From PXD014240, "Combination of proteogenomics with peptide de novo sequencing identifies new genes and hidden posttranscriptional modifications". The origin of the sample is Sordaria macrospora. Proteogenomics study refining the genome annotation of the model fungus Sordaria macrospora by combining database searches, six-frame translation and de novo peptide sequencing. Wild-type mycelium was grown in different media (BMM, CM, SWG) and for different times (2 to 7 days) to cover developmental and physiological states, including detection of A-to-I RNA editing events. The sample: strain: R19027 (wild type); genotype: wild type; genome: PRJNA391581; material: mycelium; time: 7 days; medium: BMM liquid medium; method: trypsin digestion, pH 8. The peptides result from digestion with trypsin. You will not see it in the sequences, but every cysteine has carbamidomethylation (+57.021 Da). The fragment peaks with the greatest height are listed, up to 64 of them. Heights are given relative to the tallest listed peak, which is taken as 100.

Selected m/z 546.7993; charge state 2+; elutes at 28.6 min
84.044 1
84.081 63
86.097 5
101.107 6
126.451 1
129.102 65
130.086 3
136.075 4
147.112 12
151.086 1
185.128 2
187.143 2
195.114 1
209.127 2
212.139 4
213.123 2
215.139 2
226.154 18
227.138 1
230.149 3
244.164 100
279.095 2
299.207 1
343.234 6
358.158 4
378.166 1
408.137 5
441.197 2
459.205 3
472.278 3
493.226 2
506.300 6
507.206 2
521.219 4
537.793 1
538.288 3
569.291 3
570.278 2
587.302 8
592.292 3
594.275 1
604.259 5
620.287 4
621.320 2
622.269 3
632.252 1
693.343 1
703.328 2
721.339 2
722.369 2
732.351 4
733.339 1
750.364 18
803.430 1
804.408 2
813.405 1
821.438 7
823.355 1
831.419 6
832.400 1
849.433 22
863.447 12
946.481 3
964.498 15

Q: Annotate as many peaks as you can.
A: 147.112 -> y1 +K, 244.164 -> y2 +P, 506.300 -> y4 +YV, 621.320 -> y5 +D, 863.447 -> y7 +LE, 964.498 -> y8 +T, 230.149 -> b2 +KT, 343.234 -> b3 +L, 472.278 -> b4 +E, 587.302 -> b5 +D, 750.364 -> b6 +Y, 849.433 -> b7 +V, 946.481 -> b8 +P, 129.102 -> y1-H2O, 130.086 -> y1-NH3, 226.154 -> y2-H2O, 227.138 -> y2-NH3, 212.139 -> b2-H2O, 213.123 -> b2-NH3, 569.291 -> b5-H2O, 570.278 -> b5-NH3, 732.351 -> b6-H2O, 733.339 -> b6-NH3, 831.419 -> b7-H2O, 832.400 -> b7-NH3, 101.107 -> a1, 722.369 -> a6, 821.438 -> a7, 537.793 -> prec-H2O^2+, 538.288 -> prec-NH3^2+, 187.143 -> int(TL-CO), 215.139 -> int(TL), 279.095 -> int(DY), 358.158 -> int(LED), 378.166 -> int(DYV), 408.137 -> int(EDY), 459.205 -> int(TLED), 507.206 -> int(EDYV), 521.219 -> int(LEDY), 84.044 -> Imm-E-H2O, 84.081 -> Imm-K-NH3, 86.097 -> Imm-L/I, 136.075 -> Imm-Y

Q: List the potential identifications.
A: KTLEDYVPK
Assignment confidence: 99%
Other candidates: none close